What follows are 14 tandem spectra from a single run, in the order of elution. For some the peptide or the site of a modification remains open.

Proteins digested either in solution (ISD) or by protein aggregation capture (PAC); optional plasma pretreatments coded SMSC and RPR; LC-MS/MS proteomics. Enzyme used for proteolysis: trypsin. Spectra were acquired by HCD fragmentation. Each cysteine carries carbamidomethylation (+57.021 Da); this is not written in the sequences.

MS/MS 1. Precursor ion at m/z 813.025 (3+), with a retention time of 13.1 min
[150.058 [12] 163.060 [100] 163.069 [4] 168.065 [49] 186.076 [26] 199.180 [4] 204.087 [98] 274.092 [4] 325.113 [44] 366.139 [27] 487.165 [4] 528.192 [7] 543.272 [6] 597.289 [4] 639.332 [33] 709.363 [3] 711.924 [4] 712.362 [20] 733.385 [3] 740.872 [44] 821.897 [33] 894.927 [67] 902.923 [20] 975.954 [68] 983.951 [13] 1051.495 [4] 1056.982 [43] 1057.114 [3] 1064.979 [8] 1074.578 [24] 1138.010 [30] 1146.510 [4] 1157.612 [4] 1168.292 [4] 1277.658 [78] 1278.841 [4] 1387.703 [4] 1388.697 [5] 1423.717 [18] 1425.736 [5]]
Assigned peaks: nothing assigned
Rank 1: no confident match

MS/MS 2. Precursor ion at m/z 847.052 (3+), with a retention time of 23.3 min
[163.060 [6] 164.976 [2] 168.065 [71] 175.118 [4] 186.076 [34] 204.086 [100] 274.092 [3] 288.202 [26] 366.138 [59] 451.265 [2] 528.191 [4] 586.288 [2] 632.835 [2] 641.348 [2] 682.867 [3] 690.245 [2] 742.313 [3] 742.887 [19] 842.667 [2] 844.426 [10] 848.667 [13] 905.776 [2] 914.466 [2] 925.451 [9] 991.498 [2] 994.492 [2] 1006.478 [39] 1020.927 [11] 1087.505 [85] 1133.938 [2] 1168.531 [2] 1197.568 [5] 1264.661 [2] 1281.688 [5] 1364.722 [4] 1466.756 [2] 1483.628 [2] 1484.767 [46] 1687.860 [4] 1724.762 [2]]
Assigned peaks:
- 204.09: ox HexNAc
- 1087.51: Y5^2
- 168.07: ox HexNAc-2H2O
- 366.14: ox HexHexNAc
- 1484.77: Y1
- 1006.48: Y4^2
- 186.08: ox HexNAc-H2O
- 288.20: y2
- 742.89: Y1^2
- 844.43: Y2^2
- 925.45: Y3^2
- 1281.69: Y0
- 1687.86: Y2
- 528.19: ox Hex2HexNAc
- 175.12: y1
- 451.27: b4
- 994.49: b10
- 641.35: Y0^2
Rank 1: ITVHGNGSLDIR carrying about 1257 Da of N-glycan of unsettled composition (90%)

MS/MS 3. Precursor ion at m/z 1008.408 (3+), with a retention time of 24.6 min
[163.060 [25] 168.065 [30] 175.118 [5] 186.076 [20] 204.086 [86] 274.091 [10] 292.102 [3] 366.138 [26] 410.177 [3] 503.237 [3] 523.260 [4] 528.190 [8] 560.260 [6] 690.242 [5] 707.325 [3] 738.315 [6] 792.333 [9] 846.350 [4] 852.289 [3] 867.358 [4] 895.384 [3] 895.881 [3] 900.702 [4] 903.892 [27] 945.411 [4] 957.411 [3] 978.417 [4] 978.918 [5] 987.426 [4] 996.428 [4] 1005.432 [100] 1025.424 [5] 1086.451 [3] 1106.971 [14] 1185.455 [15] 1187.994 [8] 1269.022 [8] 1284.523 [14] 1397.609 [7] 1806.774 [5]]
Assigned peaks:
- 1005.43: Y1^2
- 204.09: ox HexNAc
- 168.07: ox HexNAc-2H2O
- 903.89: Y0^2
- 366.14: ox HexHexNAc
- 186.08: ox HexNAc-H2O
- 1185.46: y10
- 1106.97: Y2^2
- 1284.52: y11
- 792.33: Y3^3
- 1187.99: Y3^2
- 528.19: ox Hex2HexNAc
- 1269.02: Y4^2
- 1397.61: y12
- 738.32: Y2^3
- 560.26: y5
- 1806.77: Y0
- 175.12: y1
- 1025.42: y9
- 867.36: y7
- 523.26: b5
- 846.35: Y4^3
- 707.33: y6
- 410.18: b4
- 503.24: y4
Rank 1: NASHLVCSACFGPCAR carrying about 1216 Da of N-glycan of unsettled composition (90%)

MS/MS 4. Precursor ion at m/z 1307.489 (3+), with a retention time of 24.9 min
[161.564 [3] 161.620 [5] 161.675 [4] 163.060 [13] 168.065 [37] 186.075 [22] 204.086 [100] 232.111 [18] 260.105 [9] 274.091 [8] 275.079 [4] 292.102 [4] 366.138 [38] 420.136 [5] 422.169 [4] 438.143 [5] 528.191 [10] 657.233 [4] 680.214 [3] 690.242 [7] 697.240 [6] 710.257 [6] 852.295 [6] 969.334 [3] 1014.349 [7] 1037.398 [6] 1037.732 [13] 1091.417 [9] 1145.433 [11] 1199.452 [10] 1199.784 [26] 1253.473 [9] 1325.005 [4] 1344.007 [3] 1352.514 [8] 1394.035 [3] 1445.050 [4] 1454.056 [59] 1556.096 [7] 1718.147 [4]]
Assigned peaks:
- 204.09: ox HexNAc
- 1454.06: Y1^2
- 366.14: ox HexHexNAc
- 168.07: ox HexNAc-2H2O
- 1199.78: Y5^3+i
- 186.08: ox HexNAc-H2O
- 232.11: a2
- 1037.73: Y2^3+i
- 1145.43: Y4^3
- 528.19: ox Hex2HexNAc
- 1199.45: Y5^3
- 1091.42: Y3^3
- 260.11: b2
- 1352.51: Y0^2
- 697.24: b5
- 1037.40: Y2^3
- 710.26: y5
- 420.14: b3
- 438.14: int. CNY
- 275.08: int. CN
- 422.17: y3
- 969.33: y8
- 680.21: b5-NH3
Rank 1: CVCNYLGTVQEHCNGSDCQCDK carrying about 1216 Da of N-glycan of unsettled composition (90%)

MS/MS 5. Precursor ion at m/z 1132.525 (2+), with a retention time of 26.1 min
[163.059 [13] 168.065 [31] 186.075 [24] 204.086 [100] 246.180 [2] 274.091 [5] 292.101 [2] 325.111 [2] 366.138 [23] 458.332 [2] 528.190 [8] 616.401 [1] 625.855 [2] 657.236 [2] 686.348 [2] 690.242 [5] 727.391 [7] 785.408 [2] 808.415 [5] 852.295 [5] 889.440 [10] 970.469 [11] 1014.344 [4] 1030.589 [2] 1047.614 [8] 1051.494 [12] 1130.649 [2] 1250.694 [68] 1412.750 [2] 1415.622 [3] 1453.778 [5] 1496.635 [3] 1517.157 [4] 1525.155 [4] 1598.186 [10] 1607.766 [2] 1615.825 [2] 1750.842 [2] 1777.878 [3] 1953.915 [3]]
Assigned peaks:
- 204.09: ox HexNAc
- 1250.69: Y1
- 168.07: ox HexNAc-2H2O
- 186.08: ox HexNAc-H2O
- 366.14: ox HexHexNAc
- 970.47: Y5^2
- 889.44: Y4^2
- 1047.61: Y0
- 528.19: ox Hex2HexNAc
- 727.39: Y2^2
- 808.42: Y3^2
- 1453.78: Y2
- 1777.88: Y4
- 625.86: Y1^2
- 686.35: b7-NH3
- 246.18: y2
- 1615.83: Y3
- 785.41: b8-NH3
- 458.33: y4
- 616.40: y6
Rank 1: VFANGTLVVK, glycosylated (about 1216 Da of glycan, composition uncertain) (90%)

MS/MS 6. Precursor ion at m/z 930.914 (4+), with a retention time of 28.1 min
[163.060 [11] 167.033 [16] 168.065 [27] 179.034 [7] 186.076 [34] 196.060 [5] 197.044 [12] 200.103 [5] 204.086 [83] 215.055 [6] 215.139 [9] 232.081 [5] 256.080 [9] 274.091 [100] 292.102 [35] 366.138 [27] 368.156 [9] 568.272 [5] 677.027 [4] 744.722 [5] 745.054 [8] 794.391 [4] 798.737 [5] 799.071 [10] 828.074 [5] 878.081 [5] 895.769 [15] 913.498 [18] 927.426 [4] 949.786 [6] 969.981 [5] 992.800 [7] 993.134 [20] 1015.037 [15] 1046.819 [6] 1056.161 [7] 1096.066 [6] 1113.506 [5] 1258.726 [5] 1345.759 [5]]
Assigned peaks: nothing assigned
Rank 1: unassigned

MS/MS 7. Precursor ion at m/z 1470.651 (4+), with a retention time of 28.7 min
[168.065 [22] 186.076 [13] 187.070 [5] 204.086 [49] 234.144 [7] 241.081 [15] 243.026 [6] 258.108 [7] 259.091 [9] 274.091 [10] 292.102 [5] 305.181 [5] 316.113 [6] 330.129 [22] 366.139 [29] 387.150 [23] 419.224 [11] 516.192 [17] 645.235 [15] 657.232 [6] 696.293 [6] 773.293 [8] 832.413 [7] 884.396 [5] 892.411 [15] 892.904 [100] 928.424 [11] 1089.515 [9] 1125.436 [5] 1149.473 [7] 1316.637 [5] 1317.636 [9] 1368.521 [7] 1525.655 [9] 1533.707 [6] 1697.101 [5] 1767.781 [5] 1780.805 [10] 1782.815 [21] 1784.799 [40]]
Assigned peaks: nothing assigned
Rank 1: unknown

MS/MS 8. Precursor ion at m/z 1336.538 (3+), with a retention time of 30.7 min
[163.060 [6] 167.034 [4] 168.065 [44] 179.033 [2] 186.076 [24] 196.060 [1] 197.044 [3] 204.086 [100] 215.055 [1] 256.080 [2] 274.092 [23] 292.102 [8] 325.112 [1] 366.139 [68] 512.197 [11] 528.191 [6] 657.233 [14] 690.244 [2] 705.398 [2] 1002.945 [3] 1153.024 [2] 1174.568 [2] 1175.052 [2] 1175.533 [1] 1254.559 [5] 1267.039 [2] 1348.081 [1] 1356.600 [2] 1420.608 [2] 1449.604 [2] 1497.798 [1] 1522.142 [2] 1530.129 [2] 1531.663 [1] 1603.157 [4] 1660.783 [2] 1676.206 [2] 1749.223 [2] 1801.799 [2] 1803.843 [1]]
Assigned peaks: nothing assigned
Rank 1: no confident match

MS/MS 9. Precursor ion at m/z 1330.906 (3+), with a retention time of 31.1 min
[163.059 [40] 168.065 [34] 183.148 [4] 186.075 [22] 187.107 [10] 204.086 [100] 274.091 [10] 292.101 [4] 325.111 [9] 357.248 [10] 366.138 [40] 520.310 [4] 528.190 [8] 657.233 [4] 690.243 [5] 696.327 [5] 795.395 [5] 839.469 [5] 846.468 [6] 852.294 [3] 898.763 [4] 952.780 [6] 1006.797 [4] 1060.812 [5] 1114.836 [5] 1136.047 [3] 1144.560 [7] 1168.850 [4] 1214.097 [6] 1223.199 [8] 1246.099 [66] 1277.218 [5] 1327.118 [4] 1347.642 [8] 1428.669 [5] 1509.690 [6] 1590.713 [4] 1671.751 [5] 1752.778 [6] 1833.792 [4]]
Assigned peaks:
- 204.09: ox HexNAc
- 1246.10: Y1^2
- 366.14: ox HexHexNAc
- 168.07: ox HexNAc-2H2O
- 186.08: ox HexNAc-H2O
- 357.25: y3
- 528.19: ox Hex2HexNAc
- 1347.64: Y2^2
- 1144.56: Y0^2
- 952.78: Y3^3
- 846.47: y8
- 1509.69: Y4^2
- 1428.67: Y3^2
- 1060.81: Y5^3
- 795.40: b8
- 696.33: b7
- 1006.80: Y4^3
- 898.76: Y2^3
- 1590.71: Y5^2
- 520.31: y4
Rank 1: DSSGVIHVM(+15.99)LNGSEPTGAYPIK carrying about 1703 Da of N-glycan of unsettled composition (90%)

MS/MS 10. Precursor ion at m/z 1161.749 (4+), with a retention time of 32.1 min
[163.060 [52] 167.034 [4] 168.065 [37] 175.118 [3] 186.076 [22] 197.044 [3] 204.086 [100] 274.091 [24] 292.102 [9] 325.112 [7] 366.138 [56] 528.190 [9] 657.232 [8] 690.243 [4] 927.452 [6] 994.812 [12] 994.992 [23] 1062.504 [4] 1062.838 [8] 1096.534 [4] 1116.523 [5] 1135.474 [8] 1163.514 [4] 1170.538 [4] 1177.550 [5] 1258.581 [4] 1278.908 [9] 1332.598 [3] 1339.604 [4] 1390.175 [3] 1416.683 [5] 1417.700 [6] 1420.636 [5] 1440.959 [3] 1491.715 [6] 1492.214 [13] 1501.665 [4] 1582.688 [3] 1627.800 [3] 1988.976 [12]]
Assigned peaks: nothing assigned
Rank 1: no reliable match

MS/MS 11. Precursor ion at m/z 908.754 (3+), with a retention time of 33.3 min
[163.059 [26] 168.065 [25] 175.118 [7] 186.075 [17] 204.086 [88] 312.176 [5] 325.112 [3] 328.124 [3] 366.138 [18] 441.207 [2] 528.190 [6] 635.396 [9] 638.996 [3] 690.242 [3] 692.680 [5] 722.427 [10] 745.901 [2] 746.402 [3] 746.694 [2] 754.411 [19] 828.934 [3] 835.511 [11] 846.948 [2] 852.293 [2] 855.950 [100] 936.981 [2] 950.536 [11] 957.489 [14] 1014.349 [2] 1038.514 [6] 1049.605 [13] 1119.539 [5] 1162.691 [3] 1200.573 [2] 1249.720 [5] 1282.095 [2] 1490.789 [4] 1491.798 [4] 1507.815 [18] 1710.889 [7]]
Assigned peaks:
- 855.95: Y1^2
- 204.09: ox HexNAc
- 168.07: ox HexNAc-2H2O
- 754.41: Y0^2
- 366.14: ox HexHexNAc
- 1507.82: Y0
- 186.08: ox HexNAc-H2O
- 957.49: Y2^2
- 1049.61: y9
- 835.51: y7
- 950.54: y8
- 722.43: y6
- 635.40: y5
- 175.12: y1
- 1710.89: Y1
- 1038.51: Y3^2
- 528.19: ox Hex2HexNAc
- 1119.54: Y4^2
- 312.18: y2
- 1249.72: y11
- 692.68: Y3^3
- 1162.69: y10
- 328.12: b4-H2O
- 746.69: Y4^3
- 1200.57: Y5^2
- 441.21: b5-H2O
Rank 1: N(+1216.42)GSSIVDLSPLIHR (90%)

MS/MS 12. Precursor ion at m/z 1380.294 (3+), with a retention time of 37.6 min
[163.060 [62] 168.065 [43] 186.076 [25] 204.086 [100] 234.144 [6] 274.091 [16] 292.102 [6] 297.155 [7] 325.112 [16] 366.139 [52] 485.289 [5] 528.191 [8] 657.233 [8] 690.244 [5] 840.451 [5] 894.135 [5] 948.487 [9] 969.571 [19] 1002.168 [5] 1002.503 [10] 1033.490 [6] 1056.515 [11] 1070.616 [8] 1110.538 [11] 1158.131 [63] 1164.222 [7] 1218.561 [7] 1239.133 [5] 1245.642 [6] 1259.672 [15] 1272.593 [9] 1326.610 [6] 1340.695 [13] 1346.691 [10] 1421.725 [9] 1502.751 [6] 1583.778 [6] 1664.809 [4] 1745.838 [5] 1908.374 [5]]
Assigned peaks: nothing assigned
Rank 1: no confident match

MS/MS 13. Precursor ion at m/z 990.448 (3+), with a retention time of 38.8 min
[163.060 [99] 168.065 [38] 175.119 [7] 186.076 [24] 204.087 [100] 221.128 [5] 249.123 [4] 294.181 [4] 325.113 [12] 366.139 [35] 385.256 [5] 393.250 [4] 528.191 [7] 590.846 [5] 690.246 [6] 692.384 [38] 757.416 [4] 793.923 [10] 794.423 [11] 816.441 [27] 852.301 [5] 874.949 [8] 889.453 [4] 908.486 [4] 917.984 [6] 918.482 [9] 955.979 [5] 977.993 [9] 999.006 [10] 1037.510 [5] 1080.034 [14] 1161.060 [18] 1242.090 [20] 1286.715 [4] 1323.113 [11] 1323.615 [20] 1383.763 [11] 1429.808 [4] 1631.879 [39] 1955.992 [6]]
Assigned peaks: nothing assigned
Rank 1: unknown

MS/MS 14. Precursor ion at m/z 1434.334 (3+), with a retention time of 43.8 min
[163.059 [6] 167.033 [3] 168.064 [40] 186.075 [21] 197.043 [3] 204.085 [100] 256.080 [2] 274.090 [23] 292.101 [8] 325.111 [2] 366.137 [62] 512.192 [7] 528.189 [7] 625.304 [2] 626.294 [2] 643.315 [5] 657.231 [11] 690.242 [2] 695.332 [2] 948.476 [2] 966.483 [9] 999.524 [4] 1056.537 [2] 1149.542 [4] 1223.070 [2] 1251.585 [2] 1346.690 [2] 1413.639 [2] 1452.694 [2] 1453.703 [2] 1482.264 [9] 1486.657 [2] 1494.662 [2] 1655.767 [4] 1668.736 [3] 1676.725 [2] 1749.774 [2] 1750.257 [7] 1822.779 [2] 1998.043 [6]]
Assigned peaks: nothing assigned
Rank 1: unassigned